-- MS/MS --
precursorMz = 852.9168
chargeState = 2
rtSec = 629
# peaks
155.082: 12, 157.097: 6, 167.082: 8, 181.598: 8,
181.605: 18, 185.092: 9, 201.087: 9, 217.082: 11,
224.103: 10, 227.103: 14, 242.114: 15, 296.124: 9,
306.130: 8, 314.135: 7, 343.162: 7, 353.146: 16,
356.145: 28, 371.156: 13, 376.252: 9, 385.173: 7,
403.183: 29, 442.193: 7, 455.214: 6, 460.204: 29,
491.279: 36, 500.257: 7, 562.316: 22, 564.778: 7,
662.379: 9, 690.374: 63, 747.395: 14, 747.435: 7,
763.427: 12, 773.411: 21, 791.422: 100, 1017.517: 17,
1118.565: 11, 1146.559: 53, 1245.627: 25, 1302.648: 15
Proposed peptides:
1) (+304.21)-ADAQTPEEVGPSEA, probability 0.99
Modifications: a TMTpro tag on the N-terminus
Chemical formula: C65[13C]7H114N16[15N]2O29
Monoisotopic mass: 1703.8175 Da
Explained intensity: 88%
Bond coverage: 10 of 13
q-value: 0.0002
Source protein: Vacuolar ATPase assembly protein VMA22 (Vma22, Q8VE99)
Location: 86-99
Taxon: Mus musculus
Order not shown by the fragments: P6-E7, S12-A14
Peaks accounted for: internal GP (155.082) | internal VG (157.097) | internal PS-H2O (167.082) | internal PS (185.092) | y2-H2O (201.087) | internal SE (217.082) | internal GPS-H2O (224.103) | internal PE (227.103) | internal GPS (242.114) | internal PSE-H2O (296.124) | y3 (306.130) | internal PSE (314.135) | internal PEE (356.145) | internal GPSE (371.156) | b1 (376.252) | y4-H2O (385.173) | y4 (403.183) | y5-H2O (442.193) | internal PEEV (455.214) | y5 (460.204) | b2 (491.279) | b3 (562.316) | a4 (662.379) | b4 (690.374) | a5 (763.427) | b5-H2O (773.411) | b5 (791.422) | b7 (1017.517) | a8 (1118.565) | b8 (1146.559) | b9 (1245.627) | b10 (1302.648)

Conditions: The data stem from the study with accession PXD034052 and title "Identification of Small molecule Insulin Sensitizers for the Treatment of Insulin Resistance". Taxonomy: Mus musculus. The sample: multiplex: pooled TMTpro-16plex channels of mixed experimental conditions. For digestion, trypsin was used. The instrument was Orbitrap Eclipse, and the fragmentation method was HCD.